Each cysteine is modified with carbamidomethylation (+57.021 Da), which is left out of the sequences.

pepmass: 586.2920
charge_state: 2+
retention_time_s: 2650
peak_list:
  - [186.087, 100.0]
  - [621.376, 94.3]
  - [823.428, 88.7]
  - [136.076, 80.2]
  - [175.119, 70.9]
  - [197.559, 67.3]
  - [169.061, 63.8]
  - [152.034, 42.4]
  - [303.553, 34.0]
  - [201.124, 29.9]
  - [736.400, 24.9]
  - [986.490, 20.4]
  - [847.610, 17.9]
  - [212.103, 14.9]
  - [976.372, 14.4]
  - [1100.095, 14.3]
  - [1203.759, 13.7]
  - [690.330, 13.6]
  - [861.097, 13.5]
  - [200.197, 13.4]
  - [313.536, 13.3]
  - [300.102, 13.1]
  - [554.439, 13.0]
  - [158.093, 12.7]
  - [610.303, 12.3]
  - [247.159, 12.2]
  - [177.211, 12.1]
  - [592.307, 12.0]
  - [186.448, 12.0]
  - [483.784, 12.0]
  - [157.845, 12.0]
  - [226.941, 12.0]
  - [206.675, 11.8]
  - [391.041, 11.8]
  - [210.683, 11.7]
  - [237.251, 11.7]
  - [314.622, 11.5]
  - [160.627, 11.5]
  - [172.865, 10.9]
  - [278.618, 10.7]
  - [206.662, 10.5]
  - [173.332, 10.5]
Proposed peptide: GQYSN(deam)SVFIR
Chance of being right: 99%
Calculated mass: 1170.5669 Da
Precursor error: +2.1 ppm
Matched intensity: 51%
Bond coverage: 5 of 9
From protein: Phosphate regulating endopeptidase X-linked (PHEX, F6ZQA0)
Location: 196-205
Taxon: Equus caballus
Measured neutral mass: 1170.569 Da
Order not fixed by the main ion series: G1-Q2, S6-I9
Peaks accounted for: 136.076: immonium Y, 158.093: a2, 169.061: b2-NH3, 175.119: y1, 186.087: b2, 621.376: y5, 736.400: y6, 823.428: y7, 986.490: y8

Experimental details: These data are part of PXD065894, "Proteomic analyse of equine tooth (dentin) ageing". The sample was obtained from Equus caballus. Sample details: material: dentin. Proteolytic enzyme: trypsin. Data acquired on Q Exactive HF.